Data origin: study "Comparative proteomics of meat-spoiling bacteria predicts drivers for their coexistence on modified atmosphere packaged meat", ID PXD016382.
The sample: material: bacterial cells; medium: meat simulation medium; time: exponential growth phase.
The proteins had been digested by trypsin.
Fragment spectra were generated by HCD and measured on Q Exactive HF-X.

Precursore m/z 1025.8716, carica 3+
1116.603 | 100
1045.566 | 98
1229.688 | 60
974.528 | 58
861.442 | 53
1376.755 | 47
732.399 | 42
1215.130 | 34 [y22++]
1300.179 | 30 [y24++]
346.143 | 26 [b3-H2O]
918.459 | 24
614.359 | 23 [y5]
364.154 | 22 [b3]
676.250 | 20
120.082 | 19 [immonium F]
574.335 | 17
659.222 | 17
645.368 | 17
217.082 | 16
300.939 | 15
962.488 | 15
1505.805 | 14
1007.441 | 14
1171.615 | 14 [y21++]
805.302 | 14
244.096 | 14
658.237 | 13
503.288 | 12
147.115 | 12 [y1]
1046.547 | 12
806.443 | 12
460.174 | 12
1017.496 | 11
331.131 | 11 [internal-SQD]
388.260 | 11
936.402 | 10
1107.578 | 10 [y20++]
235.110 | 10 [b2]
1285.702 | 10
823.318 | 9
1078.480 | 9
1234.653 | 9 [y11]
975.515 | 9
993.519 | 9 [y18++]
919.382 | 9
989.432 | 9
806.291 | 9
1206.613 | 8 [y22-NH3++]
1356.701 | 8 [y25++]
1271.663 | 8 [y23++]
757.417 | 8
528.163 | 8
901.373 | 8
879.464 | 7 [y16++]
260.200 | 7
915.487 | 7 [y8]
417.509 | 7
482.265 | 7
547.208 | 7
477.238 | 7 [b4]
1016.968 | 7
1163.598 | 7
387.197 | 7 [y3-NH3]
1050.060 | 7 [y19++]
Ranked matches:
#1 FSELGLSQDILDAITTHGYVEATPIQEK - very strong, 99%
Modifications: none; Monoisotopic mass: 3074.5448 Da; Precursor mass error: +15.6 ppm; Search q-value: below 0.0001; Observed mass: 3074.593 Da; Residues whose order the peaks leave open: F1-S2, L11-D12, A13-H17, G18-V20, E21-T23, P24-E27